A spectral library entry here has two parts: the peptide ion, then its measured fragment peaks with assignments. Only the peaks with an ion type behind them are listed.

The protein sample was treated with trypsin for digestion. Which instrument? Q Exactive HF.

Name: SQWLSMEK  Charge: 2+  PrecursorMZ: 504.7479
(84.045 | 1445) imm. E-H2O
(84.081 | 2280) imm. K-NH3
(86.097 | 8695) imm. L/I
(101.071 | 862) imm. Q
(102.055 | 659) imm. E
(104.054 | 913) imm. M
(129.103 | 3426) y1-H2O+
(130.087 | 1739) y1-NH3+
(147.113 | 4383) y1+
(159.092 | 4106) imm. W
(188.103 | 967) a2+
(198.088 | 645) b2-H2O+
(199.072 | 2166) b2-NH3+
(216.098 | 10000) b2+
(258.146 | 2022) y2-H2O+
(276.156 | 2456) y2+
(348.123 | 774) internal SME
(369.193 | 933) internal WLS-H2O
(385.151 | 400) b3-NH3+
(387.204 | 1425) internal WLS
(402.180 | 826) b3+
(407.197 | 1582) y3+
(452.224 | 419) y7-H2O++
(461.208 | 382) internal LSME
(476.221 | 515) y4-H2O+
(494.229 | 6191) y4+
(498.235 | 512) b4-NH3+
(589.304 | 433) y5-H2O+
(607.315 | 3455) y5+
(793.393 | 5740) y6+
(904.423 | 1491) y7-NH3+
P(correct): 99%

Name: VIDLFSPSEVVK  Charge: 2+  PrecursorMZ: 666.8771
(102.055 | 804) imm. E
(120.081 | 2698) imm. F
(129.103 | 2262) y1-H2O+
(130.087 | 1265) y1-NH3+
(147.113 | 2500) y1+
(167.081 | 413) internal SP-H2O
(185.093 | 489) internal SP
(185.165 | 10000) a2+
(201.124 | 1538) internal ID-CO
(213.160 | 3372) b2+
(229.118 | 1611) internal ID
(233.165 | 387) internal LF-CO
(246.181 | 498) y2+
(261.159 | 367) internal LF
(296.124 | 403) internal PSE-H2O
(314.133 | 825) internal PSE
(328.187 | 5889) b3+
(342.203 | 465) internal IDL
(345.251 | 580) y3+
(376.189 | 740) internal DLF
(401.168 | 425) internal SPSE
(413.205 | 1417) internal PSEV
(413.274 | 531) a4+
(441.272 | 348) b4+
(474.292 | 275) y4+
(658.380 | 2734) y6+
(745.411 | 3184) y7+
(892.479 | 2827) y8+
(1103.568 | 397) y10-NH3+
(1120.592 | 3362) y10+
P(correct): 99%